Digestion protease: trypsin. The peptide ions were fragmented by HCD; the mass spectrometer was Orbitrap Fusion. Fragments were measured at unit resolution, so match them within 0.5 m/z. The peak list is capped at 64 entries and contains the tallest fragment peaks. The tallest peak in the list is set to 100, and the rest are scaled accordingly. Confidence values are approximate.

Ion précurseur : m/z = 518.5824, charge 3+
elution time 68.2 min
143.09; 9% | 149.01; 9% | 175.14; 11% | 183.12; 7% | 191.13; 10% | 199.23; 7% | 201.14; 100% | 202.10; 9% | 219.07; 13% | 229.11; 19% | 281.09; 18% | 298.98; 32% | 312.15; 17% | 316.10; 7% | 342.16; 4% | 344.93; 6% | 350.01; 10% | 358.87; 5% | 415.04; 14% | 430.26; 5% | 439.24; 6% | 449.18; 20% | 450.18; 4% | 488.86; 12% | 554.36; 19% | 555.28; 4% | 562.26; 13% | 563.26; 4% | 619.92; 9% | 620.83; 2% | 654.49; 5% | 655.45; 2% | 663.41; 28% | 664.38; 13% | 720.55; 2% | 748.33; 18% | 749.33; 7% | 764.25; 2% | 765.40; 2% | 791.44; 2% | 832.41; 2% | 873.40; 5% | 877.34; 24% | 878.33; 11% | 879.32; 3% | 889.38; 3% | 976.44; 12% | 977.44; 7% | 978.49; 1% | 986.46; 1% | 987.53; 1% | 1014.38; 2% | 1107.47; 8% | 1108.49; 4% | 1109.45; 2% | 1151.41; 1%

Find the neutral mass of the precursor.
1552.725 Da; that is (m/z − 1.00728) times 3.

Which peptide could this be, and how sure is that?
1) DLSMMVEWLHHR (99%)

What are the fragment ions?
y1: 175.14
a2: 201.14
b2: 229.11
y2: 312.15
b3: 316.10
y6++: 439.24
y3: 449.18
y3 iso1: 450.18
y7++: 488.86
y8++: 554.36
y4: 562.26
y4 iso1: 563.26
y9++: 619.92
y10-H2O++: 654.49
y10++: 663.41
y5: 748.33
y5 iso1: 749.33
y6: 877.34
y6 iso1: 878.33
y7: 976.44
y7 iso1: 977.44
y8: 1107.47
y8 iso1: 1108.49